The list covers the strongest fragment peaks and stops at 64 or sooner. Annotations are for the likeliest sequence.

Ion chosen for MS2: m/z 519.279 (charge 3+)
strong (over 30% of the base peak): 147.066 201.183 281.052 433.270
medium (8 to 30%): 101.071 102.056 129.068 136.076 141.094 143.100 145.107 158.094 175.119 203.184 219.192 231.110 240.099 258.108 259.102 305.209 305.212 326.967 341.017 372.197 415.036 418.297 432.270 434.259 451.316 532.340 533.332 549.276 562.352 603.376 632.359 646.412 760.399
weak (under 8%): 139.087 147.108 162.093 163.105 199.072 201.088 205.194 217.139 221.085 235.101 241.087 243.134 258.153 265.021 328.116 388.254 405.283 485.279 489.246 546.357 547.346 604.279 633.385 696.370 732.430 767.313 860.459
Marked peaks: 101.071 is Q immonium, 102.056 is E immonium, 158.094 is y1-17, 175.119 is y1, 305.212 is cleaved tag, 372.197 is y3-64, 433.270 is b1, 485.279 is y4-64, 532.340 is b2, 549.276 is y4, 603.376 is b3
Top candidate: [iTRAQ8plex]-QVAEQFLNM[Oxidation]R
Confidence in the match: high, 99%
Modified residues: an iTRAQ 8-plex tag on the N-terminus and oxidation on M9; Monoisotopic mass: 1554.8131 Da; Bond coverage: 5 of 9; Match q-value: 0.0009; Source protein: Cytochrome b-c1 complex subunit 2, mitochondrial (UQCRC2, P22695); Species: Homo sapiens; Measured neutral mass: 1554.815 Da

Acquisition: The sample was obtained from Homo sapiens. Recorded for this sample: strain: Calu-3; material: cells. Digest: trypsin. Instrument | TripleTOF 5600.